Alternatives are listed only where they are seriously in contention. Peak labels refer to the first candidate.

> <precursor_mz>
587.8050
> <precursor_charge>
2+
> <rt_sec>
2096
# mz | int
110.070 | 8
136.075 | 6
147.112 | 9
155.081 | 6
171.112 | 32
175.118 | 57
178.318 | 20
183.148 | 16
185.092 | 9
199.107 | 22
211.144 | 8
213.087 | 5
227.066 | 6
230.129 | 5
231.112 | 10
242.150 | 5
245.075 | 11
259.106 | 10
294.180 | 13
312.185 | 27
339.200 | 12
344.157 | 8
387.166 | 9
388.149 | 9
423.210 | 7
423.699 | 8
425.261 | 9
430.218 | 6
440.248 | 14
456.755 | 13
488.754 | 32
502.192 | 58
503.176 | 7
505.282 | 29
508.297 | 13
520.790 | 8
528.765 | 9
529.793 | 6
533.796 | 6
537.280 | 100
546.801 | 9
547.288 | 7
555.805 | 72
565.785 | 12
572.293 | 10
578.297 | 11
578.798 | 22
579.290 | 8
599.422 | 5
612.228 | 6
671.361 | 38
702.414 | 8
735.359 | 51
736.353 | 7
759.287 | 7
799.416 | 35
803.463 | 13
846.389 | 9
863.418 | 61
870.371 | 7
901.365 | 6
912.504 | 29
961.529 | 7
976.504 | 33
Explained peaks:
m/z 110.070: Imm-H
m/z 136.075: Imm-Y
m/z 171.112: a2
m/z 175.118: y1
m/z 183.148: int. PL-CO
m/z 199.107: b2
m/z 211.144: int. PL
m/z 242.150: int. LQ
m/z 294.180: b3-H2O
m/z 339.200: int. PLQ
m/z 423.699: y6-NH3++
m/z 425.261: y3
m/z 440.248: b4
m/z 456.755: y7-CH4SO++
m/z 488.754: y7++
m/z 505.282: y8-CH4SO++
m/z 508.297: y4-CH4SO
m/z 528.765: y8-NH3++
m/z 537.280: y8++
m/z 555.805: prec-CH4SO++
m/z 572.293: y4
m/z 578.798: prec-H2O++
m/z 579.290: prec-NH3++
m/z 671.361: y5-CH4SO
m/z 735.359: y5
m/z 799.416: y6-CH4SO
m/z 846.389: y6-NH3
m/z 912.504: y7-CH4SO
m/z 976.504: y7
Assignment: TPLQYM[Oxidation]LHR
Certainty: very strong, 99%
Modified residues: oxidation on M6
Chemical formula: C52H83N15O14S
Theoretical neutral mass: 1173.5965 Da
Share of listed intensity explained: 64%
Order taken from the database: L3-Q4, L7-H8

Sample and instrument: The study's record names Yarrowia lipolytica and Rhodotorula toruloides. Recorded for this sample: strain: IFO0880; material: cells; method: label-free data-dependent acquisition, Orbitrap Fusion Lumos. The proteins underwent trypsin digestion. Method used for fragmentation: HCD.